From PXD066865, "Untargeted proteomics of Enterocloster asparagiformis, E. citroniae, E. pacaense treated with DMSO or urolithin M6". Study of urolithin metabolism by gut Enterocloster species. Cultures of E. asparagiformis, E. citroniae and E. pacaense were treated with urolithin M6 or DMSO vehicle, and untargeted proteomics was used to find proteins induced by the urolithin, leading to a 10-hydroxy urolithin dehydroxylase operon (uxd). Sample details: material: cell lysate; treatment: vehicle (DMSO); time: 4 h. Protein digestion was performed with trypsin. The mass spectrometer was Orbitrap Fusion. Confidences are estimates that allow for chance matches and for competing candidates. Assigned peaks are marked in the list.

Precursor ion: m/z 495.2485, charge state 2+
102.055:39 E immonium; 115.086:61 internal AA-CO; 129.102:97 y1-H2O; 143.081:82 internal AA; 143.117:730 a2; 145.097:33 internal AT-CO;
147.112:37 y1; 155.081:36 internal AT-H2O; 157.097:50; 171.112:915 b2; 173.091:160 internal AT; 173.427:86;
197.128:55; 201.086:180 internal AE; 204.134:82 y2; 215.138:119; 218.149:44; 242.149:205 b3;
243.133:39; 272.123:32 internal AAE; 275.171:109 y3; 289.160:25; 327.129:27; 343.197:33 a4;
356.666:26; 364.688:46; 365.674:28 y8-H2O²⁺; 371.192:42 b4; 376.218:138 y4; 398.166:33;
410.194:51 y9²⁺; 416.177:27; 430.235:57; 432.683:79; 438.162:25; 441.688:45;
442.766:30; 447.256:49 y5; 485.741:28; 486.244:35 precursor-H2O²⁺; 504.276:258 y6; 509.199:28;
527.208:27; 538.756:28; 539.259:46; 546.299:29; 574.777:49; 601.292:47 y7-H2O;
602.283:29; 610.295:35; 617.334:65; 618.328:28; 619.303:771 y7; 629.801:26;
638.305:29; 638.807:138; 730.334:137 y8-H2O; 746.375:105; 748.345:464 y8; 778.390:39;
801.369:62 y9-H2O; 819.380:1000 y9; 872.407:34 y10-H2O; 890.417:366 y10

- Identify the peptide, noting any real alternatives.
  VAAEN(deam)GATAGK
Estimated confidence: almost certain
Could also be: none found

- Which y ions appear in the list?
  y1, y2, y3, y4, y5, y6, y7, y8, y9 and y10.

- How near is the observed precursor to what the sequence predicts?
  Theoretical m/z 495.2485; mass error -0.1 ppm.